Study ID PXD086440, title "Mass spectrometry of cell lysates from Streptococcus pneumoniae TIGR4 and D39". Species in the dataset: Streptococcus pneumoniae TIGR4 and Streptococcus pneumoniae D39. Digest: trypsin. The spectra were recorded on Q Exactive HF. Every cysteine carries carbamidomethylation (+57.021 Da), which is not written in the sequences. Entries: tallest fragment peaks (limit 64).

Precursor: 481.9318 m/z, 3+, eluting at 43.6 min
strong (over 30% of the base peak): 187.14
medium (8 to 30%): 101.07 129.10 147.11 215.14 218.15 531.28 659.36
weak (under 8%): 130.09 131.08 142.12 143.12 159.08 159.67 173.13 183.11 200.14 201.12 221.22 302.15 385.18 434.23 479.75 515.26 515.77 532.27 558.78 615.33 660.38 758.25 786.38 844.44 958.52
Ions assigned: [(147.11, "y1"), (218.15, "y2"), (434.23, "y4"), (531.28, "y5"), (659.36, "y6"), (844.44, "y8"), (479.75, "y9^2"), (515.26, "y10^2"), (558.78, "y11^2"), (615.33, "y12^2"), (215.14, "b2"), (129.10, "y1-H2O"), (130.09, "y1-NH3"), (201.12, "y2-NH3"), (187.14, "a2"), (131.08, "internal SA-CO"), (159.08, "internal SA"), (101.07, "imm. Q")]
Candidates, best first:
  TLLSANGQKPSEAK (0.99)
PTMs: none
Formula: C61H106N18O22
Precursor error: +0.5 ppm
Bond coverage: 10 of 13
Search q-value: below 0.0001
From protein: UPF0154 protein SPD_1662 (SPD_1662, Q04IS6)